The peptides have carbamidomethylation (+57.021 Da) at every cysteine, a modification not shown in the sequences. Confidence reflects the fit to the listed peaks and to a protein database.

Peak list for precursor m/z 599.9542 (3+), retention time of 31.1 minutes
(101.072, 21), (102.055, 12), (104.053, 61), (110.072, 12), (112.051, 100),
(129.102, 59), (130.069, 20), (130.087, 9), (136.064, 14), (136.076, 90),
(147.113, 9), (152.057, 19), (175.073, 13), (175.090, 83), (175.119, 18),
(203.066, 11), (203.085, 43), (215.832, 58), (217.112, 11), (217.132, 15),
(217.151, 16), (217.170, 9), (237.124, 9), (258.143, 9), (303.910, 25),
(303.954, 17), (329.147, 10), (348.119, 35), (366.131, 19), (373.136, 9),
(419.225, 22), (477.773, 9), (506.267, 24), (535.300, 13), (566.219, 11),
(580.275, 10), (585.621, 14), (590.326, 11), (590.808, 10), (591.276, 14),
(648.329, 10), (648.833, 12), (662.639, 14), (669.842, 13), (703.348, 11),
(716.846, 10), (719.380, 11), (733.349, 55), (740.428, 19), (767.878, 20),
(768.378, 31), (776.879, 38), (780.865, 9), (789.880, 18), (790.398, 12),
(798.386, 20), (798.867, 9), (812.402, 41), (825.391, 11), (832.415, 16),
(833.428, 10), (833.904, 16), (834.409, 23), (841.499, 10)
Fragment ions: immonium Q = 101.072, immonium E = 102.055, immonium M = 104.053, y1-18 = 129.102, y1-17 = 130.087, immonium Y = 136.076, y1 = 147.113, a2 = 175.090, b2 = 203.085, AEQ internal = 329.147, y4 = 419.225, y5 = 590.326, y11^2+ = 669.842, y13-17^2+ = 789.880, y7 = 790.398, y13^2+ = 798.386, y14-17^2+ = 825.391, y14^2+ = 833.904, y14^2+ isotope = 834.409
Top candidate: MAEQYKEQAEK(+43.01)GNTK [90%]
Mods: carbamylation on K11
Formula: C74H120N22O28S
Calculated mass: 1796.8363 Da
Share of listed intensity explained: 38%
Cleavages seen: 7 of 14
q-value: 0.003
Protein: Myosin-11 (Myh11, O08638)
Taxon: Mus musculus
Observed mass: 1796.841 Da

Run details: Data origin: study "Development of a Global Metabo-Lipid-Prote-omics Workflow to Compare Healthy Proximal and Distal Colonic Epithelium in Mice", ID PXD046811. Sample species: Mus musculus. The enzyme used for digestion was trypsin. For these measurements the instrument was Q Exactive HF-X and fragmentation was done by HCD.